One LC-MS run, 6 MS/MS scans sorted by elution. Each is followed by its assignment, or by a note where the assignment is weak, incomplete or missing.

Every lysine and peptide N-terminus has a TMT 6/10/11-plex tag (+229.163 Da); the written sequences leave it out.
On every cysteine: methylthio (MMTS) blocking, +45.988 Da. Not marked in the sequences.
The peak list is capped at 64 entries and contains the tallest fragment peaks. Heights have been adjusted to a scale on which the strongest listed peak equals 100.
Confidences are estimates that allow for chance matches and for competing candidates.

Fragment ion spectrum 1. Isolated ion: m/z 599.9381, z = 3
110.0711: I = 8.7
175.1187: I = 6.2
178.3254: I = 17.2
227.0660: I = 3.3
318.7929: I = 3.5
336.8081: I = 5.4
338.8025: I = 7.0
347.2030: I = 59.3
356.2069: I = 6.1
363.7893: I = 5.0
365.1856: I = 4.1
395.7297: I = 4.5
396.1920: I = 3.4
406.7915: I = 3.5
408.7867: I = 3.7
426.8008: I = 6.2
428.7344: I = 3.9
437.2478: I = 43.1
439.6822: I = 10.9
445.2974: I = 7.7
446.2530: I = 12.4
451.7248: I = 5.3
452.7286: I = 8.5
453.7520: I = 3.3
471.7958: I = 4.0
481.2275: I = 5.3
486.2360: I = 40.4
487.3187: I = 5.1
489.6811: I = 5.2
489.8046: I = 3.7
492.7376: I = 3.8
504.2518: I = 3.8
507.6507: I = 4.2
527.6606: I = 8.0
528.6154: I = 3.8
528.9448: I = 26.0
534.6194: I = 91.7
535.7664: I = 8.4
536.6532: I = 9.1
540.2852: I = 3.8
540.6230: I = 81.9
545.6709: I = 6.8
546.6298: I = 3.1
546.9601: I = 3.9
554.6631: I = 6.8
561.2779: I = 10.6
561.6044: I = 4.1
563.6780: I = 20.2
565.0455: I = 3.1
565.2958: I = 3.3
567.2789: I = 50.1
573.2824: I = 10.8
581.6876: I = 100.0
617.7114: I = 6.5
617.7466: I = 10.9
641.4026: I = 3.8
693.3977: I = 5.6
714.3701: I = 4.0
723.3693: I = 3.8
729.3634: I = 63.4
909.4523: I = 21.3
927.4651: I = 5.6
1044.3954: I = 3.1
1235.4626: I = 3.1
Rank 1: TRHS[+79.9663]PT[+79.9663]PQQSNR
P(correct): 0.90
Alternatives: none found
Protein match: Serine/arginine repetitive matrix protein 1 (Srrm1, Q52KI8); Residues: 409-420; Organism: Mus musculus
Fragment annotation:
- 110.0711: immonium H
- 175.1187: y1
- 347.2030: b4-H3PO4(2+)
- 365.1856: y6(2+)
- 395.7297: b5-H3PO4(2+)
- 396.1920: b4(2+)
- 487.3187: b2
- 504.2518: y4
- 567.2789: p-H3PO4(3+)
- 693.3977: b4-H3PO4
- 729.3634: y6
- 909.4523: y8-H3PO4

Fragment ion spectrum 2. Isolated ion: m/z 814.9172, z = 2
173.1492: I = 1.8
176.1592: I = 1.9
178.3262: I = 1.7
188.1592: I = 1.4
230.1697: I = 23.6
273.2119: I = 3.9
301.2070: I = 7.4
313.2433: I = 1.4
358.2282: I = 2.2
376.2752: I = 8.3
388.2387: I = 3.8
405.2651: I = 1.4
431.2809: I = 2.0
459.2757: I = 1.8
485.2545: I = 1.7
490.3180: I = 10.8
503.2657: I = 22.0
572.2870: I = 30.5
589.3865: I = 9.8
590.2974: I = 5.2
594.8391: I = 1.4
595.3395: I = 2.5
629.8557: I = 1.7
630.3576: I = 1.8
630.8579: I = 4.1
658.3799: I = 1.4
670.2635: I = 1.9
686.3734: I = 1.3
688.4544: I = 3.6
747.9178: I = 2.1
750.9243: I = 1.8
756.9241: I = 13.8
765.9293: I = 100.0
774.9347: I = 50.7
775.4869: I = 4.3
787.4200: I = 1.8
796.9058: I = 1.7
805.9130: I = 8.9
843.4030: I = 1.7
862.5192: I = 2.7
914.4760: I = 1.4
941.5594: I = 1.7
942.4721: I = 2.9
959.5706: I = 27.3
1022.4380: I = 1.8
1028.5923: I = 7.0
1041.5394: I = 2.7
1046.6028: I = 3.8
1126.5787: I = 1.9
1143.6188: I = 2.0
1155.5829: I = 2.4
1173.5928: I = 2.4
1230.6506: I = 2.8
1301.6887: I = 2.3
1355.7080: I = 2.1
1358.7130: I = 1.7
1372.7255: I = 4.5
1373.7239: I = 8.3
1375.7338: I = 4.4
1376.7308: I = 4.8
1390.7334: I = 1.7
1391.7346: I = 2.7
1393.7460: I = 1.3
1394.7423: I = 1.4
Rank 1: ASDS[+79.9663]PSSVVNK
P(correct): 0.99
Alternatives: none found
Protein match: DDB1 and CUL4 associated factor 6 (Dcaf6, A0A0A6YW54); Residues: 87-97; Organism: Mus musculus
Fragment annotation:
- 230.1697: tag ion
- 273.2119: a1
- 301.2070: b1
- 376.2752: y1
- 388.2387: b2
- 485.2545: b3-H2O
- 490.3180: y2
- 503.2657: b3
- 572.2870: b4-H3PO4
- 589.3865: y3
- 670.2635: b4
- 688.4544: y4
- 765.9293: p-H3PO4(2+)
- 775.4869: y5
- 805.9130: p-H2O(2+)
- 843.4030: b7-H3PO4
- 862.5192: y6
- 941.5594: y7-H2O
- 942.4721: b8-H3PO4
- 959.5706: y7
- 1022.4380: b8-H2O
- 1028.5923: y8-H3PO4
- 1041.5394: b9-H3PO4
- 1126.5787: y8
- 1143.6188: y9-H3PO4
- 1155.5829: b10-H3PO4
- 1230.6506: y10-H3PO4

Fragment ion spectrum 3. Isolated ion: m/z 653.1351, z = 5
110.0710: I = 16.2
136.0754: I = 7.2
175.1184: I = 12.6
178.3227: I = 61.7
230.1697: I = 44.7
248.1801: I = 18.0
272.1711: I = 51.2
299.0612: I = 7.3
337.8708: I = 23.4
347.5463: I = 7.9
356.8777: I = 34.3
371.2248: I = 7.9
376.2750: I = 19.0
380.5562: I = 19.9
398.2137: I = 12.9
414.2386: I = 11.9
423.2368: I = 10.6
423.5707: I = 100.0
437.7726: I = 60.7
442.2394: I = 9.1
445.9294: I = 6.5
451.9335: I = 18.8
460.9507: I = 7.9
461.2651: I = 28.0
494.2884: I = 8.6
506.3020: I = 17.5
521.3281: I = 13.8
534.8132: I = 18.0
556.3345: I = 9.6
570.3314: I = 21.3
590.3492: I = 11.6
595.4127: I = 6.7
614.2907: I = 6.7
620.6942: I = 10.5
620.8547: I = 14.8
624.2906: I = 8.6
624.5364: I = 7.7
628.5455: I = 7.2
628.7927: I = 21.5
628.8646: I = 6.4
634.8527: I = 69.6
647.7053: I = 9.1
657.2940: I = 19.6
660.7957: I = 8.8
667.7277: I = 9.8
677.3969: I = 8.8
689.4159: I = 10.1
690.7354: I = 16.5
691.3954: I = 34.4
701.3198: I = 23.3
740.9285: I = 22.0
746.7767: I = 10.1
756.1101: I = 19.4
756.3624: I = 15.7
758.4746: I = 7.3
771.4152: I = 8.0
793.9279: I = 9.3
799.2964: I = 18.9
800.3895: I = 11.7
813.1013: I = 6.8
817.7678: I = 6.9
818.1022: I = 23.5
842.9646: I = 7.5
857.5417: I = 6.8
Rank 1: AKTDHGAEIVYKS[+79.9663]PVVSGDTS[+79.9663]PR
P(correct): 0.65
Alternatives: AKTDHGAEIVY[+79.9663]KSPVVSGDTS[+79.9663]PR 0.25; AKTDHGAEIVYKS[+79.9663]PVVSGDT[+79.9663]SPR 0.05
The fragments leave the site open.
Protein match: Microtubule-associated protein tau (Mapt, P10637); Residues: 676-698; Organism: Mus musculus
Fragment annotation (best match):
- 110.0710: immonium H
- 136.0754: immonium Y
- 175.1184: y1
- 230.1697: tag ion
- 272.1711: y2
- 337.8708: b5(3+)
- 356.8777: b6(3+)
- 380.5562: b7(3+)
- 423.5707: b8(3+)
- 437.7726: b4(2+)
- 442.2394: y4-H3PO4
- 461.2651: b9(3+)
- 494.2884: b10(3+)
- 506.3020: b5(2+)
- 521.3281: int. YK
- 534.8132: b6(2+)
- 570.3314: b7(2+)
- 614.2907: y6-H3PO4
- 634.8527: b8(2+)
- 667.7277: b12(3+)
- 691.3954: b9(2+)
- 701.3198: y7-H3PO4
- 740.9285: b10(2+)
- 799.2964: y7
- 800.3895: y8-H3PO4

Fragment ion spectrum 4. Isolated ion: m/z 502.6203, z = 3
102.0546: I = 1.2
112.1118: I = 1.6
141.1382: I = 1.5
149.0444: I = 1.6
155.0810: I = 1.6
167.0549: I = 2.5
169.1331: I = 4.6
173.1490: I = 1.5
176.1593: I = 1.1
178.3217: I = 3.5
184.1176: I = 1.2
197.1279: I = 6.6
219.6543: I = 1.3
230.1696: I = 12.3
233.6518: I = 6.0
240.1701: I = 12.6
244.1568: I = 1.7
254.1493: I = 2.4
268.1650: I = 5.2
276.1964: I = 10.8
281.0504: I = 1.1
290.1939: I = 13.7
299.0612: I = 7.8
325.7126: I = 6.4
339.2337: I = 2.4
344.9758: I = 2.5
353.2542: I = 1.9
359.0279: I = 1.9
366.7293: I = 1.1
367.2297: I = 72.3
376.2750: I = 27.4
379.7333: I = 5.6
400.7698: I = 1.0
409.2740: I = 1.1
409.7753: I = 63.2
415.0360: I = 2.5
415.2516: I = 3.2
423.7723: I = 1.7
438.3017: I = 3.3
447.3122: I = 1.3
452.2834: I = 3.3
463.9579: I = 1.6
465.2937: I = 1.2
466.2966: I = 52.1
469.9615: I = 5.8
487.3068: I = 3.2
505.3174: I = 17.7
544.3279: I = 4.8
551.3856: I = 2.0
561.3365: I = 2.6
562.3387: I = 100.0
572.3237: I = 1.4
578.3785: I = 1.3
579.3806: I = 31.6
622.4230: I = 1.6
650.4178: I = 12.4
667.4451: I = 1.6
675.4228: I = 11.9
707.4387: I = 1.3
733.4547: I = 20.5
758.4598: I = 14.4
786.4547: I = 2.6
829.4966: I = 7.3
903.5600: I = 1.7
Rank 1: HVLAT[+79.9663]LGEK
P(correct): 0.99
Alternatives: none found
Fragment annotation:
- 102.0546: immonium E
- 184.1176: b1(2+)
- 230.1696: tag ion
- 233.6518: b2(2+)
- 244.1568: y2-H2O(2+)
- 290.1939: b3(2+)
- 325.7126: b4(2+)
- 339.2337: a1
- 367.2297: b1
- 376.2750: y1
- 379.7333: y5-H3PO4(2+)
- 415.2516: y6-H3PO4(2+)
- 423.7723: b6-H3PO4(2+)
- 438.3017: a2
- 452.2834: b7-H3PO4(2+)
- 466.2966: b2
- 469.9615: p-H3PO4(3+)
- 487.3068: y2-H2O
- 505.3174: y2
- 544.3279: y3-H2O
- 551.3856: a3
- 562.3387: y3
- 579.3806: b3
- 622.4230: a4
- 650.4178: b4
- 675.4228: y4
- 733.4547: b5-H3PO4
- 758.4598: y5-H3PO4
- 829.4966: y6-H3PO4
- 903.5600: b7-H3PO4

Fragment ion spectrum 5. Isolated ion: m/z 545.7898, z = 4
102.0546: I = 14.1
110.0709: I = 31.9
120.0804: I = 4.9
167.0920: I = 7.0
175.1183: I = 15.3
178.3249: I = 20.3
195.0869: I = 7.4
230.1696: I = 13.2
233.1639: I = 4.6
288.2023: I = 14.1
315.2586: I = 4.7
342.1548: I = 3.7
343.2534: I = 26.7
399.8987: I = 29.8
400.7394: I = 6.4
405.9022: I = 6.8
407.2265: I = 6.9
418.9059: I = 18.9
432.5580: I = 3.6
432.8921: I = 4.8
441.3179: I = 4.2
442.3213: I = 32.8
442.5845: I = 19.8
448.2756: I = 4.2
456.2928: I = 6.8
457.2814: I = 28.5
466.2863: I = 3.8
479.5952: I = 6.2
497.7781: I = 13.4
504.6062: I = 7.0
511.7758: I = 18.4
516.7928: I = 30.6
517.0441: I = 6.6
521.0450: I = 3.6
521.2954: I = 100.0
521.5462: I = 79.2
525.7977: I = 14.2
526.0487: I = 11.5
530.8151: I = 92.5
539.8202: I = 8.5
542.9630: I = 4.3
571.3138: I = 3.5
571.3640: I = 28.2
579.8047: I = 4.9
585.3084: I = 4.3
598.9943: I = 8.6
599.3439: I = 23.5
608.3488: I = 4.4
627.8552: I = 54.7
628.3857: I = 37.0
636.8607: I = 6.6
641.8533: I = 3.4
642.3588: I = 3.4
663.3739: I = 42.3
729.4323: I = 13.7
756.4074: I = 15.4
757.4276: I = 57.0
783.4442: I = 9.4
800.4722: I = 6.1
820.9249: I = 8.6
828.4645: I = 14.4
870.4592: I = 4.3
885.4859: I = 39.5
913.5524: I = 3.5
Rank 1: LVEGEAGHFLTSRVS[+79.9663]LR
P(correct): 0.85
Alternatives: LVEGEAGHFLTS[+79.9663]RVSLR 0.10
The fragments leave the site open.
Protein match: Stromal interaction molecule 1 (Stim1, A0A1B0GRA5); Residues: 515-531; Organism: Mus musculus
Fragment annotation (best match):
- 102.0546: immonium E
- 110.0709: immonium H
- 120.0804: immonium F
- 167.0920: int. GH-CO
- 175.1183: y1
- 195.0869: int. GH
- 230.1696: tag ion
- 288.2023: y2
- 315.2586: a1
- 342.1548: int. GHF
- 343.2534: b1
- 400.7394: y7-H3PO4(2+)
- 432.5580: y10(3+)
- 432.8921: y10(3+) isotope
- 442.3213: b2
- 456.2928: y4-H3PO4
- 457.2814: y8-H3PO4(2+)
- 511.7758: b8(2+)
- 521.2954: p-H3PO4(4+)
- 521.5462: p-H3PO4(4+) isotope
- 530.8151: y9-H3PO4(2+)
- 542.9630: b13(3+)
- 571.3640: b3
- 579.8047: y9(2+)
- 585.3084: b9(2+)
- 599.3439: y10-H3PO4(2+)
- 627.8552: y11-H3PO4(2+)
- 628.3857: b4
- 641.8533: b10(2+)
- 642.3588: b10(2+) isotope
- 663.3739: y12-H3PO4(2+)
- 729.4323: a5
- 756.4074: y14-H3PO4(2+)
- 757.4276: b5
- 800.4722: y7-H3PO4
- 820.9249: y15-H3PO4(2+)
- 828.4645: b6
- 870.4592: y16-H3PO4(2+)
- 885.4859: b7
- 913.5524: y8-H3PO4

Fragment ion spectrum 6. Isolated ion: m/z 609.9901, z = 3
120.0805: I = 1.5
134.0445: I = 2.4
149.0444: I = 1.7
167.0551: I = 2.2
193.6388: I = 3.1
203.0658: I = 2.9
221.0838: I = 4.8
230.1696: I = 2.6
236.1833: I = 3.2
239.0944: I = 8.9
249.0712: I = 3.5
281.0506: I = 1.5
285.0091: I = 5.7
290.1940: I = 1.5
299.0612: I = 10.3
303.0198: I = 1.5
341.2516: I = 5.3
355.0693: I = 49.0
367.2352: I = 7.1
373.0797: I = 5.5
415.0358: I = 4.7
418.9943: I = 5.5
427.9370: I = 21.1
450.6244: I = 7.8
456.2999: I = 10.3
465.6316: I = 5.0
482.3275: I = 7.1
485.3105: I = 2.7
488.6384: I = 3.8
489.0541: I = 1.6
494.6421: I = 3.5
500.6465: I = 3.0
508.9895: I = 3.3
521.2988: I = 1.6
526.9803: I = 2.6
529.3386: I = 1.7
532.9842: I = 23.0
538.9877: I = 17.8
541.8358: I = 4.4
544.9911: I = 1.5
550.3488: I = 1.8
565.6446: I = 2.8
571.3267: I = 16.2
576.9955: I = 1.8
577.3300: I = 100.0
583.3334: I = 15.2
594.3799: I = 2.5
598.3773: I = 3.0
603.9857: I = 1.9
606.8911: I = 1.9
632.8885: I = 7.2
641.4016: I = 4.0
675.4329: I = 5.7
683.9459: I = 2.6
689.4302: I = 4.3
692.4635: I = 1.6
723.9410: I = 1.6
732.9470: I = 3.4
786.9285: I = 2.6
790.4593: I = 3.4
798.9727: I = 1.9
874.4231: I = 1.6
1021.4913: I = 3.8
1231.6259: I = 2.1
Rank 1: RLPIFSRLS[+79.9663]ISDD
P(correct): 0.90
Alternatives: RLPIFSRLSIS[+79.9663]DD 0.05
The fragments leave the site open.
Fragment annotation (best match):
- 120.0805: immonium F
- 134.0445: y1
- 193.6388: b1(2+)
- 230.1696: tag ion
- 249.0712: y2
- 290.1940: b3-NH3(2+)
- 482.3275: b2-NH3
- 541.8358: b7-NH3(2+)
- 550.3488: b7(2+)
- 577.3300: p-H3PO4(3+)
- 598.3773: b8-NH3(2+)
- 603.9857: p-H2O(3+)
- 606.8911: b8(2+)
- 641.4016: b9-H3PO4(2+)
- 692.4635: b4-NH3
- 798.9727: b12-H3PO4(2+)
- 874.4231: y8-H3PO4
- 1021.4913: y9-H3PO4
- 1231.6259: y11-H3PO4

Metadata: Sampled organism(s): Mus musculus. Digested with trypsin. Measurements were performed with Orbitrap Fusion Lumos as the instrument.